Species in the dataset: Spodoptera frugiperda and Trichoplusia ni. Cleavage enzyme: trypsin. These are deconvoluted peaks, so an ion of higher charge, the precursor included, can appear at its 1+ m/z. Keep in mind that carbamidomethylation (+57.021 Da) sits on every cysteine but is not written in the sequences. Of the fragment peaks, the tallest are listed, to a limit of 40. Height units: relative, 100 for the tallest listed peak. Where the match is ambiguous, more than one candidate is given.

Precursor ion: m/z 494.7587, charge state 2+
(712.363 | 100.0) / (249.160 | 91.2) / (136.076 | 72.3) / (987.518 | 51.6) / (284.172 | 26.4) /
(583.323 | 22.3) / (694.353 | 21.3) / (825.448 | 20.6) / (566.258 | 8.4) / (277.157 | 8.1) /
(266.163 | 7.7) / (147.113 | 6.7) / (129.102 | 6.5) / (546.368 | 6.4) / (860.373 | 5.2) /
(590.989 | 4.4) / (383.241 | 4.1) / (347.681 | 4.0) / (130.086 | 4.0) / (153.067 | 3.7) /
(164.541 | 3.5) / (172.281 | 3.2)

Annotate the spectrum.
147.113 is y1; 284.172 is y2; 383.241 is y3; 583.323 is y5; 712.363 is y6; 825.448 is y7; 277.157 is b2; 129.102 is y1-H2O; 130.086 is y1-NH3; 266.163 is y2-H2O; 694.353 is y6-H2O; 347.681 is y6-H2O²⁺; 249.160 is a2; 136.076 is immonium Y

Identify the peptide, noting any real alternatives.
YIEAEVHK 0.99